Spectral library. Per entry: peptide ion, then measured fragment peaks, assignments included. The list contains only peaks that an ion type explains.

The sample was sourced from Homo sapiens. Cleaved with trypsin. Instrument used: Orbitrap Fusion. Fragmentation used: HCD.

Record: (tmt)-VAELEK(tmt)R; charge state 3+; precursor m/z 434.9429
peak(266.692, 100) = y2++
peak(529.319, 87) = b3+
peak(230.170, 61) = cleaved tag
peak(175.119, 56) = y1+
peak(387.755, 51) = y4++
peak(771.446, 37) = b5+
peak(400.275, 31) = b2+
peak(642.403, 29) = b4+
peak(564.854, 23) = b6++
peak(487.795, 22) = y6++
peak(515.351, 20) = y2-NH3+
peak(329.239, 18) = b1+
peak(644.394, 17) = y3-NH3+
peak(501.324, 12) = a3+
peak(301.244, 11) = a1+
peak(102.055, 11) = imm E
peak(158.092, 9) = y1-NH3+
peak(974.583, 9) = y6+
peak(112.087, 8) = imm R-NH3
peak(743.451, 8) = a5+
peak(757.482, 6) = y4-NH3+
peak(487.308, 6) = internal EK(tmt)
peak(957.558, 5) = y6-NH3+
Reliability: high